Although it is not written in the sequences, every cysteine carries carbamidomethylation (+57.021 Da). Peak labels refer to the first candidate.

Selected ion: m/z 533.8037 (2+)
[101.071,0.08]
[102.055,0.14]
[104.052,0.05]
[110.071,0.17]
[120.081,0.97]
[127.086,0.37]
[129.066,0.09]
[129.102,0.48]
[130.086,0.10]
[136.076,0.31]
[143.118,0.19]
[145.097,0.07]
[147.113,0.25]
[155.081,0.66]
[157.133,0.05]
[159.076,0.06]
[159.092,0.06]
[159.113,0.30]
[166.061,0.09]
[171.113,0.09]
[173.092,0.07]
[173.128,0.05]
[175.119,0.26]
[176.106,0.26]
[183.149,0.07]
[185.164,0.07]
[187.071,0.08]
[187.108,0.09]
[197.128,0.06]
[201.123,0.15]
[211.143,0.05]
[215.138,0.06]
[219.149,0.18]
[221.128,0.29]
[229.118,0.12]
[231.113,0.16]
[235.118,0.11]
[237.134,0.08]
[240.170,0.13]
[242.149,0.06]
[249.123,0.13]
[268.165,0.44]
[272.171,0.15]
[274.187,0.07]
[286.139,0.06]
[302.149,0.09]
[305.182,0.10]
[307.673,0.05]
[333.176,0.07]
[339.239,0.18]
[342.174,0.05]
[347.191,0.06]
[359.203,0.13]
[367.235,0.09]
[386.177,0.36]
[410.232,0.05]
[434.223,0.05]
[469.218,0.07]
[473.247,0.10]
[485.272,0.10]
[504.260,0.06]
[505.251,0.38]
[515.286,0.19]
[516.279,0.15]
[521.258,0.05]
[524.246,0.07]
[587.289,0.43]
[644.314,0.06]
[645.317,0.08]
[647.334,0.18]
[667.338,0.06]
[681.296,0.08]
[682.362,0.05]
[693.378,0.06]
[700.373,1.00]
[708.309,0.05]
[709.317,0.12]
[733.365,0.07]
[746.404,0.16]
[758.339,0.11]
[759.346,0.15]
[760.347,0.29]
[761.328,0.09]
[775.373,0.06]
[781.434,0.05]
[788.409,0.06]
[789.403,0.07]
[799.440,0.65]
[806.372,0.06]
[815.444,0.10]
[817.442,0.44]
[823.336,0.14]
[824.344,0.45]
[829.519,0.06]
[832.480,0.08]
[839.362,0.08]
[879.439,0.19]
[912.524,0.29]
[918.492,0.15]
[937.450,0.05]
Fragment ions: 127.086 is a2+, 155.081 is b2+, 175.119 is y1+, 240.170 is a3+, 268.165 is b3+, 339.239 is a4+, 342.174 is y3-NH3+, 359.203 is y3+, 367.235 is b4+, 473.247 is y4+, 587.289 is y5+, 682.362 is y6-H2O+, 700.373 is y6+, 781.434 is y7-H2O+, 799.440 is y7+, 912.524 is y8+
Interpretation: GPLVLNNPSR
Confidence: high, 99%
Close rivals: nothing close
Modifications: none
Molecular formula: C46H79N15O14
Calculated mass: 1065.5931 Da
Precursor mass error: -0.2 ppm
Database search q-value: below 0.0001
Precursor neutral mass: 1065.593 Da
Looks chimeric with: FTAVNSLADK [z=2] - 147.113 is y1+, 249.123 is b2+, 333.176 is y3+, 647.334 is y6+, 746.404 is y7+, 817.442 is y8+, 918.492 is y9+

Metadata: The sample was digested using trypsin. Fragmentation was carried out by HCD, with Orbitrap Exploris 480 as the instrument.